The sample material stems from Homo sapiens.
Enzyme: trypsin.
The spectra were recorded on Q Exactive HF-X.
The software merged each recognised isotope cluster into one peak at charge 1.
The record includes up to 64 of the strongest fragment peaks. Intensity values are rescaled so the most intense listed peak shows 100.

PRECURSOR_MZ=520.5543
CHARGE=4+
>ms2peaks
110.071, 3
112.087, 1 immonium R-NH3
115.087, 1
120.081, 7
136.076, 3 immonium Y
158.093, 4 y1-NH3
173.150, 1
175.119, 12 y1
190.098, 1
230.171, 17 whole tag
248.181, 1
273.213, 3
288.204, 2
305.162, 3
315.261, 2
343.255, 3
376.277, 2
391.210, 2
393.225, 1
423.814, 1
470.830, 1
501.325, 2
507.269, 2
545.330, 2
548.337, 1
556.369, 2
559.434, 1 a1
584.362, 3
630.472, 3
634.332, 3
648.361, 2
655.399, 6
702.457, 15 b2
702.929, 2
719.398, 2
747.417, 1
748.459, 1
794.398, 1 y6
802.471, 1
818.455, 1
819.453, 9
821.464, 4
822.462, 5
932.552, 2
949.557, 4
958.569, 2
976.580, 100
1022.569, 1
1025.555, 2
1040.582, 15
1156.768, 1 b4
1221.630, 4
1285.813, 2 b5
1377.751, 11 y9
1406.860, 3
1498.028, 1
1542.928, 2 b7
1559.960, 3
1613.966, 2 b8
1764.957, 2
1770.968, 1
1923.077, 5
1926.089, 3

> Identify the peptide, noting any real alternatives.
(+229.16)-K(+229.16)DPK(+229.16)EWAAQYR (0.99)

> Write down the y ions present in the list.
y1, y6 and y9.

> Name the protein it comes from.
Melanoma-associated antigen D2 (MAGED2, Q9UNF1), residues 466 to 476.